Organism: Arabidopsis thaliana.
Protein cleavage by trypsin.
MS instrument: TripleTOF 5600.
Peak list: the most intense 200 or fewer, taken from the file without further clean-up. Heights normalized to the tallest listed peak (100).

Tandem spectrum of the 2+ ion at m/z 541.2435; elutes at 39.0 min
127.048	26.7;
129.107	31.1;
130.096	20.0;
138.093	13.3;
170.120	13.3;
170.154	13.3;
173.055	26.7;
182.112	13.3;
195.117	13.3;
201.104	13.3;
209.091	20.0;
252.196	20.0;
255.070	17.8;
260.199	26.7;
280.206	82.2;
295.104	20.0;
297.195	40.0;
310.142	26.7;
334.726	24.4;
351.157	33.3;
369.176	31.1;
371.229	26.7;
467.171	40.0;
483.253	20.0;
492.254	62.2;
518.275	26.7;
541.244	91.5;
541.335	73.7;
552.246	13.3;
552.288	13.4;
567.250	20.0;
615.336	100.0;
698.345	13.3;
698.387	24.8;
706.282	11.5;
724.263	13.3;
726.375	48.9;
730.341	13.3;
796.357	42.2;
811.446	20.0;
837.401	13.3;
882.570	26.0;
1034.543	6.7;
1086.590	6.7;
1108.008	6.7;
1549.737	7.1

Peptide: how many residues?
The peptide is 9 residues long.

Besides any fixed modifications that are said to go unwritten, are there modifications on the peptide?
Yes, the peptide bears phosphorylation on T4.

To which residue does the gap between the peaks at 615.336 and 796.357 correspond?
They sit 181.021 apart, and that matches threonine (T) with phosphorylation (residue mass 181.014).

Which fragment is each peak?
260.20 is y2, 518.28 is y4, 615.34 is y5, 796.36 is y6, 173.06 is b2, 371.23 is y3-H2O, 698.39 is y6-H3PO4, 811.45 is y7-H3PO4, 369.18 is b4-H3PO4, 837.40 is b8-H3PO4, 492.25 is parent-H3PO4++, 541.24 is parent++

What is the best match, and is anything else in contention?
GDLT[Phospho]PEELK
How sure: very high, 99%

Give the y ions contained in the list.
y2, y4, y5 and y6.

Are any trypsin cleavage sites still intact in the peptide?
No missed cleavages.

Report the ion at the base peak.
The peak at m/z 615.336 comes from y5, that is, the last 5 residues (PEELK), charge 1+.

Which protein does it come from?
Hsp70-Hsp90 organizing protein 1 (HOP1, Q9LNB6), residues 504 to 512; it is shared, with other genes numbering 9.